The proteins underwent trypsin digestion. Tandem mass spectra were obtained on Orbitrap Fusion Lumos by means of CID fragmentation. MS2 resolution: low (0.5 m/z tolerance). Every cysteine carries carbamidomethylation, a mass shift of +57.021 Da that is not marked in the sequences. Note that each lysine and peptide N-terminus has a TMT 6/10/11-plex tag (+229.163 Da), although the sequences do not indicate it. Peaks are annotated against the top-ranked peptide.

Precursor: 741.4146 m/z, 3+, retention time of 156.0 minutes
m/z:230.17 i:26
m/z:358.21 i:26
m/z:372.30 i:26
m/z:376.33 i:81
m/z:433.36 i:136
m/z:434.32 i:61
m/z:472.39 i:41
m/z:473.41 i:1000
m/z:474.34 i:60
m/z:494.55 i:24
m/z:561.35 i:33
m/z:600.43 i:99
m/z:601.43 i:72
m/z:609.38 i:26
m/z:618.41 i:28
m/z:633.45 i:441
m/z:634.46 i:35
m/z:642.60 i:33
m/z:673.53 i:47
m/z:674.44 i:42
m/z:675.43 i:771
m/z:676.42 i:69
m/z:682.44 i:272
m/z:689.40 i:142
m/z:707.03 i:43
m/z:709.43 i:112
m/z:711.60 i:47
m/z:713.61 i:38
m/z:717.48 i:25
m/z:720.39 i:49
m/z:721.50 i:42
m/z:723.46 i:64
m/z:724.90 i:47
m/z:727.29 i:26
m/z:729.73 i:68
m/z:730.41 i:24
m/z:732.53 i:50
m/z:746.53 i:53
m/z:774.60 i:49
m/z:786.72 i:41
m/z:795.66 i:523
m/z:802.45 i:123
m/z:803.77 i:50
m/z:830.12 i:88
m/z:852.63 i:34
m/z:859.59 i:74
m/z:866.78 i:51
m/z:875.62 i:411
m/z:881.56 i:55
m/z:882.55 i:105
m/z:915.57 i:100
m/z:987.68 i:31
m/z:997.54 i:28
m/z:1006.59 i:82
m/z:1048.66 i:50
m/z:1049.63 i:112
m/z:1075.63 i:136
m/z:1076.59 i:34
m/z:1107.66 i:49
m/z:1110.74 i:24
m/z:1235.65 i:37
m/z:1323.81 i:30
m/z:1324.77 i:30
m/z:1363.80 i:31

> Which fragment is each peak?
[(358.21, "b1"), (376.33, "y1"), (473.41, "y2"), (474.34, "y2 iso1"), (618.41, "b9++"), (633.45, "y3"), (634.46, "y3 iso1"), (675.43, "b4"), (676.42, "b4 iso1"), (682.44, "y9++ or b10++"), (746.53, "y4"), (774.60, "y11++"), (795.66, "b12++"), (875.62, "b13++"), (987.68, "y6"), (1006.59, "b7"), (1107.66, "b8"), (1235.65, "b9")]

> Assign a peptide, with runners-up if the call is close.
QM[Oxidation]AVPSFTQQILCPK, 0.90

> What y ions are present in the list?
y1, y2, y3, y4, y6 and y11.

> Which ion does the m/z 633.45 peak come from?
The ion y3 accounts for m/z 633.45: the last 3 residues (CPK), charge 1+.

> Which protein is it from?
Protein PAT1 homolog 1 (PATL1, Q86TB9), residues 198 to 212.

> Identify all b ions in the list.
b1, b4, b7, b8, b9, b12 and b13.